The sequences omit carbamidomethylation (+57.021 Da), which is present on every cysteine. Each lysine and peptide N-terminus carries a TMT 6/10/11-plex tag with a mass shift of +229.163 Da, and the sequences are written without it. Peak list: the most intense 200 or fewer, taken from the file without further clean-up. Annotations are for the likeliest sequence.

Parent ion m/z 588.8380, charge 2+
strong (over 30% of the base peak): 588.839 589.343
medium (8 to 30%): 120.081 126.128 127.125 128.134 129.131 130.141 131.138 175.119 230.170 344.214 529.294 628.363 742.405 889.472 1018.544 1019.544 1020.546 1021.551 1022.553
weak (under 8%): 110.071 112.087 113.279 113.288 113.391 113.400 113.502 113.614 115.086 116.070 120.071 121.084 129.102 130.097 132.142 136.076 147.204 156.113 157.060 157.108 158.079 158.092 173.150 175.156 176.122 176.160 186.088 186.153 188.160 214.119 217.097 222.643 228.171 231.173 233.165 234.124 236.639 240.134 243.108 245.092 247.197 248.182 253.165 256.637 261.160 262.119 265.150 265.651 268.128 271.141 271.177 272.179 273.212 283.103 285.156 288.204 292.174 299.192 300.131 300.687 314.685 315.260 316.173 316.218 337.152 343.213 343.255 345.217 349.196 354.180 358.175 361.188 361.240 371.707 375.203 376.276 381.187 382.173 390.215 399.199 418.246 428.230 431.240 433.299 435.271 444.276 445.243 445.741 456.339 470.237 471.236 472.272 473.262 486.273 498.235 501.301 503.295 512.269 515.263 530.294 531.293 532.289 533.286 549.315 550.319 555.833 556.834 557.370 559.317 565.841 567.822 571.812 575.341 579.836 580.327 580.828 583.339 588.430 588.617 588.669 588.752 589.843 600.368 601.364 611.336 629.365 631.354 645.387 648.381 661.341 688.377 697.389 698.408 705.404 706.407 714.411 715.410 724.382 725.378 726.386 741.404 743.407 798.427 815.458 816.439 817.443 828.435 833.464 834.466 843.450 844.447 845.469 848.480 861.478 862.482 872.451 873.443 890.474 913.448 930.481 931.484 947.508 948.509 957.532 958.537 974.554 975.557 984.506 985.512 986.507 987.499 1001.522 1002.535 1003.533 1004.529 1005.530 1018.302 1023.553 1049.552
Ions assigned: 175.12 (y1), 288.20 (y2), 435.27 (y3), 549.32 (y4), 648.38 (y5), 705.40 (y6), 833.46 (y7), 344.21 (b1), 472.27 (b2), 529.29 (b3), 628.36 (b4), 742.41 (b5), 889.47 (b6), 157.11 (y1-H2O), 158.09 (y1-NH3), 271.18 (y2-NH3), 418.25 (y3-NH3), 532.29 (y4-NH3), 631.35 (y5-NH3), 688.38 (y6-NH3), 816.44 (y7-NH3), 512.27 (b3-NH3), 611.34 (b4-NH3), 725.38 (b5-NH3), 872.45 (b6-NH3), 316.22 (a1), 444.28 (a2), 501.30 (a3), 600.37 (a4), 714.41 (a5), 861.48 (a6), 579.84 (precursor-H2O++), 580.33 (precursor-NH3++), 588.84 (precursor++), 186.09 (internal QG), 214.12 (internal VN), 233.17 (internal FL-CO), 234.12 (internal NF-CO), 261.16 (internal FL), 262.12 (internal NF), 271.14 (internal GVN), 285.16 (internal QGV), 361.19 (internal VNF), 375.20 (internal NFL), 399.20 (internal QGVN), 112.09 (immonium R-NH3), 120.08 (immonium F), 230.17 (whole tag), 126.13 (reporter ion), 127.13 (reporter ion), 128.13 (reporter ion), 129.13 (reporter ion), 130.14 (reporter ion), 131.14 (reporter ion), 121.08 (immonium F M+1), 132.14 (reporter ion M+1), 176.12 (y1 M+1), 231.17 (whole tag M+1), 272.18 (y2-NH3 M+1), 345.22 (b1 M+1), 530.29 (b3 M+1), 531.29 (b3 M+2), 550.32 (y4 M+1), 580.83 (precursor-NH3++ M+1), 589.34 (precursor++ M+1), 589.84 (precursor++ M+2), 629.37 (b4 M+1), 706.41 (y6 M+1), 715.41 (a5 M+1), 726.39 (b5-NH3 M+1), 743.41 (b5 M+1), 817.44 (y7-NH3 M+1), 834.47 (y7 M+1), 862.48 (a6 M+1), 890.47 (b6 M+1)
Shortlist:
#1 NQGVNFLR, probability 99%
Mods: only the fixed ones | Calculated mass: 1175.6614 Da | Precursor mass error: +0.0 ppm | Explained intensity: 74% | Backbone bonds with an ion: 7 of 7 | Stretches of unproven order: none

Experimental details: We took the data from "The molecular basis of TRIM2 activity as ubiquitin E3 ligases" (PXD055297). The study covers Homo sapiens and Mus musculus. Recorded for this sample: method: TMT isobaric labelling, high pH reversed-phase fractionation, nanoLC-MS/MS DDA; fraction: fraction 11. The peptides come from proteins digested with trypsin. Fragment ions were generated by HCD.